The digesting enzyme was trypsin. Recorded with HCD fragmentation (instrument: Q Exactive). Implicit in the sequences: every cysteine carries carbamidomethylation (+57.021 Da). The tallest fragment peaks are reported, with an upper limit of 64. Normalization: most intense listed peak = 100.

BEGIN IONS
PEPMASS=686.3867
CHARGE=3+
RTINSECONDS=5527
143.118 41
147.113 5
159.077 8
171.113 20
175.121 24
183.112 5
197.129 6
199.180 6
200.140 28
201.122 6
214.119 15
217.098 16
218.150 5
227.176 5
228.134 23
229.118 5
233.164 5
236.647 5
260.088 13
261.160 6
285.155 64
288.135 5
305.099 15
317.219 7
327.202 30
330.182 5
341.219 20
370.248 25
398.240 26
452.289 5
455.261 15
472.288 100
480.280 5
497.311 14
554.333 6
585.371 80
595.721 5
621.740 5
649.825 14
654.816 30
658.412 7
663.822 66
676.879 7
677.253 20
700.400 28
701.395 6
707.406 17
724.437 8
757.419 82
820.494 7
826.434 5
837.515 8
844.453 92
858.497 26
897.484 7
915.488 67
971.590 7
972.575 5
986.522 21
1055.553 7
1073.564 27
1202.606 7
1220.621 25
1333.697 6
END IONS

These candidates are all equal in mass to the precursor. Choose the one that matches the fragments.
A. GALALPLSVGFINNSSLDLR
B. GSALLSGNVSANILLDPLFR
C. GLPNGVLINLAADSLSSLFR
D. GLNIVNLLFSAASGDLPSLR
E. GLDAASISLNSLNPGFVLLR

Choice D, GLNIVNLLFSAASGDLPSLR.

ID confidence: secure
Peak assignments: 143.118 is a2, 159.077 is internal SA, 171.113 is b2, 175.121 is y1, 183.112 is internal SL-H2O, 199.180 is internal LL-CO, 201.122 is internal SL, 214.119 is internal VN, 227.176 is internal LL, 228.134 is y4-NH3(2+), 229.118 is internal DL, 233.164 is internal LF-CO, 236.647 is y4(2+), 260.088 is internal SGD, 261.160 is internal LF, 285.155 is b3, 327.202 is internal NIV, 341.219 is internal LNI, 370.248 is a4, 398.240 is b4, 455.261 is y4-NH3, 472.288 is y4, 480.280 is b5-NH3, 497.311 is b5, 585.371 is y5, 700.400 is y6, 707.406 is b7-NH3, 724.437 is b7, 757.419 is y7, 820.494 is b8-NH3, 826.434 is y8-H2O, 837.515 is b8, 844.453 is y8, 897.484 is y9-H2O, 915.488 is y9, 986.522 is y10, 1055.553 is y11-H2O, 1073.564 is y11, 1202.606 is y12-H2O, 1220.621 is y12, 1333.697 is y13